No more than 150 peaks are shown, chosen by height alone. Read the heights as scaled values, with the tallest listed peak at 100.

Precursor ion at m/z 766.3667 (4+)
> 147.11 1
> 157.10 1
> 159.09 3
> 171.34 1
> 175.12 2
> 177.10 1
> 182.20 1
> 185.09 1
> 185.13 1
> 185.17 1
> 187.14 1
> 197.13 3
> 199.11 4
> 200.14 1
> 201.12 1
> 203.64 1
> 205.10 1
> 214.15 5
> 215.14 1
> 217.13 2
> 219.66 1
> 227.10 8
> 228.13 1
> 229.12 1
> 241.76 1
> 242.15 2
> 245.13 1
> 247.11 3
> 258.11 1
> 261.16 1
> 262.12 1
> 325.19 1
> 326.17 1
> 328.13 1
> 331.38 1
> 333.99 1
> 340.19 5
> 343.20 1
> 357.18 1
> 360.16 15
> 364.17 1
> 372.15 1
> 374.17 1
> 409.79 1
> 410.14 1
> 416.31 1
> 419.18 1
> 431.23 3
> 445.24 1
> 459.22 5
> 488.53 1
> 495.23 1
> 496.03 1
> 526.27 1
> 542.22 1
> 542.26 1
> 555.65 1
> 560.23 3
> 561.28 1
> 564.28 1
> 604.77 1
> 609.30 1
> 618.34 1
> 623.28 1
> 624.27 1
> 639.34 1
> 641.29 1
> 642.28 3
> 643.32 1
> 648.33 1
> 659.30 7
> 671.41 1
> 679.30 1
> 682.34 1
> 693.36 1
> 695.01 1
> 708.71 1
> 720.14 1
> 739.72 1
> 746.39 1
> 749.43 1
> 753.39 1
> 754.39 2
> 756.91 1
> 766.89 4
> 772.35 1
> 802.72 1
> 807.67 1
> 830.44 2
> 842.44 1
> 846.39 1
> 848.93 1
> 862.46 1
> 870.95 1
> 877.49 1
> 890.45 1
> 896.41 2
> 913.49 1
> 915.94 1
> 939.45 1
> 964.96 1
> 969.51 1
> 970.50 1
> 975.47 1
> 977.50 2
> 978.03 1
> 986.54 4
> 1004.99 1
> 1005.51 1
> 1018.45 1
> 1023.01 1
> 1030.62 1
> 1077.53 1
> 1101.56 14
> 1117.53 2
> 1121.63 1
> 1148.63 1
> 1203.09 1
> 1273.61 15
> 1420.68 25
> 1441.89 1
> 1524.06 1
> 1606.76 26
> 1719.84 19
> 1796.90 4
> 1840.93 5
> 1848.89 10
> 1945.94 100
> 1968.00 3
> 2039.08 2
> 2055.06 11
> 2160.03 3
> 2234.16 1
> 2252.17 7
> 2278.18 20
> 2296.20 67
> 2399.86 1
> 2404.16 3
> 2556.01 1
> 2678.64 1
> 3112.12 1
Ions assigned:
internal PS-CO	157.10
imm. W	159.09
y1	175.12
internal FG-CO	177.10
internal PS	185.09
internal VP	197.13
internal PE-CO	199.11
internal SL	201.12
internal FG	205.10
internal PF-CO	217.13
internal PE	227.10
internal EV	229.12
internal PF	245.13
internal QE	258.11
internal EVP	326.17
internal PEL	340.19
internal QEV	357.18
internal PFD	360.16
internal NQE	372.15
internal VPFD	459.22
internal PELW	526.27
b5-H2O	542.22
b5	560.23
b6-H2O	641.29
b6-NH3	642.28
b6	659.30
y18^3+	682.34
y8	830.44
y16-H2O^2+	915.94
y17-NH3^2+	964.96
y9-NH3	969.51
y9	986.54
b9	1018.45
y18^2+	1023.01
y10	1101.56
b10	1117.53
y12	1273.61
y13	1420.68
y14	1606.76
y15	1719.84
y16	1848.89
y17	1945.94
y19	2160.03
y21	2404.16
Candidate: TSNQEVPFDVPELWFGDDRPSLSPSSR, probability 0.99
Mods: none; Formula: C135H200N36O46; Theoretical neutral mass: 3061.4417 Da; Error: -1.3 ppm; Bonds covered: 14 of 26; From protein: Leucine-rich PPR motif-containing protein, mitochondrial (Lrpprc, Q6PB66); Order not shown by the fragments: T1-E5, P7-F8, G16-D17, P20-S26

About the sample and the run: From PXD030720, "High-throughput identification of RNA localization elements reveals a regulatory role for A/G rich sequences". The origin of the sample is Mus musculus. Digestion: trypsin. The instrument used was Q Exactive HF. Charge deconvolution was applied to those fragments whose charge was readable.